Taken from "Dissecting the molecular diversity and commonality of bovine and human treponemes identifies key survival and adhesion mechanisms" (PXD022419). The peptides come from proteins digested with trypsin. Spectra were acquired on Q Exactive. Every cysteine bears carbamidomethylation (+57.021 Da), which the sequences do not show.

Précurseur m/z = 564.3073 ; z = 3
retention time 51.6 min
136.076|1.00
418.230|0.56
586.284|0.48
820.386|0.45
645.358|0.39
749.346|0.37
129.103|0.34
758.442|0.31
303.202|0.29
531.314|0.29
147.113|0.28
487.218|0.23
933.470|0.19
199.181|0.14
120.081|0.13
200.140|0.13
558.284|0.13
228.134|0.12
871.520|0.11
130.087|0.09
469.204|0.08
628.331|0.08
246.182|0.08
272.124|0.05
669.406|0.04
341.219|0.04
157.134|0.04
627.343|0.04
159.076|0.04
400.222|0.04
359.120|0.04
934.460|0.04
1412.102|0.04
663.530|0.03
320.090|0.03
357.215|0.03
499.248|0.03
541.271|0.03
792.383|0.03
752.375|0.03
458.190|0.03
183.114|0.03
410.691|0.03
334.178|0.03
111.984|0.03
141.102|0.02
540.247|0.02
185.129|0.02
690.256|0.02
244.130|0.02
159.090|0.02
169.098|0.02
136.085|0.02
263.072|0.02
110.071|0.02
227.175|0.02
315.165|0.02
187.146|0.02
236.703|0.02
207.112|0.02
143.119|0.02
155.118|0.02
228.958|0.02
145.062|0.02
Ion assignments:
  147.113 y1 +K
  246.182 y2 +V
  303.202 y3 +G
  418.230 y4 +D
  531.314 y5 +L
  645.358 y6 +N
  758.442 y7 +I
  871.520 y8 +L
  315.165 b3 +KGE
  487.218 b5 +GD
  586.284 b6 +V
  749.346 b7 +Y
  820.386 b8 +A
  933.470 b9 +L
  129.103 y1-H2O
  130.087 y1-NH3
  400.222 y4-H2O
  627.343 y6-H2O
  628.331 y6-NH3
  169.098 b2-NH3
  469.204 b5-H2O
  157.134 internal-AL-CO
  185.129 internal-AL
  199.181 internal-LI-CO
  200.140 internal-IN-CO
  227.175 internal-LI
  228.134 internal-IN
  272.124 internal-GDV
  334.178 internal-VYA
  341.219 internal-LIN
  359.120 internal-GEGD
  136.076 Y immonium
Candidate: KGEGDVYALINLDGVK
Match confidence: 0.99
Mods: none | Chemical formula: C75H123N19O25 | Precursor error: +3.7 ppm | Cleavages seen: 12 of 15 | Neutral mass: 1689.900 Da